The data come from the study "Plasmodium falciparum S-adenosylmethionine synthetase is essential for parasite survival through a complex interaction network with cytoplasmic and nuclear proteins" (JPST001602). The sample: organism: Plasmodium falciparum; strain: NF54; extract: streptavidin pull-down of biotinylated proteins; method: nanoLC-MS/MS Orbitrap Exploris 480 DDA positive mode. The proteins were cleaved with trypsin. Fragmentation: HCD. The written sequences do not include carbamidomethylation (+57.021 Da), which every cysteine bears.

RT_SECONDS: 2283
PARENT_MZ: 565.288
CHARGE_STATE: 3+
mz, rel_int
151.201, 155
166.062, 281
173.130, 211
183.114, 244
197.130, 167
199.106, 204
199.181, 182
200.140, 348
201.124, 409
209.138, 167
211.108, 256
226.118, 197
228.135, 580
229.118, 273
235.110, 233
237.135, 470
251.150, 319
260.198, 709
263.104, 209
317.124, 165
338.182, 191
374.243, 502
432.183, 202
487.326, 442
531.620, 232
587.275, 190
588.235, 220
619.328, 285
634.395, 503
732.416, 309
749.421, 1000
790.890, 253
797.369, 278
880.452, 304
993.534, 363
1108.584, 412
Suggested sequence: LNDDKDLMDFLNIK
P(correct): 0.99
Theoretical neutral mass: 1692.8393 Da
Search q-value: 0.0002
Residues the ladder does not order: D3-K5, D6-M8, I13-K14
Annotated peaks: 200.140 = a(2); 201.124 = internal DL-CO; 211.108 = b(2)-NH3; 228.135 = b(2); 229.118 = internal DL; 235.110 = internal DF-CO; 260.198 = y(2); 263.104 = internal DF; 374.243 = y(3); 487.326 = y(4); 634.395 = y(5); 749.421 = y(6); 790.890 = y(13)++; 797.369 = b(7)-NH3; 1108.584 = y(9)